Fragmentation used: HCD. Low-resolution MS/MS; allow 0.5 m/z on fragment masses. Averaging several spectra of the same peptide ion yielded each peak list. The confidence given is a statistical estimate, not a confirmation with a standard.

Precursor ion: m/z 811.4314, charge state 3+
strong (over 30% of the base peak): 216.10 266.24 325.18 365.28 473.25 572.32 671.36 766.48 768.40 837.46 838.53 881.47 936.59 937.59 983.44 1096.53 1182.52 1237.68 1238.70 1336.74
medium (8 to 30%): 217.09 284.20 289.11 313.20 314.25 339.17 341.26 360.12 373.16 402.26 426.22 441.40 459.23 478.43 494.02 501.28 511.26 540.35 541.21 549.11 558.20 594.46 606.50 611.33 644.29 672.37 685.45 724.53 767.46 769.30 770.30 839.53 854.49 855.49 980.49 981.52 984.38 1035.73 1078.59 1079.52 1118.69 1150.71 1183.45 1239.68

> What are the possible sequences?
#1 SQPLNADQELVSDVVAC(cam)QL(+6)VIK (99%)

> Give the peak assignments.
837.46 (y7), 936.59 (y8), 1237.68 (y11), 216.10 (b2), 766.48 (y6), 983.44 (b9), 937.59 (y8 M+1), 1238.70 (y11 M+1), 1096.53 (b10), 838.53 (y7 M+1), 1336.74 (y12), 313.20 (b3), 611.33 (b6), 606.50 (y5), 478.43 (y4), 767.46 (y6 M+1), 984.38 (b9 M+1), 540.35 (b5), 1150.71 (y10), 1035.73 (y9), 426.22 (b4), 341.26 (y3-18)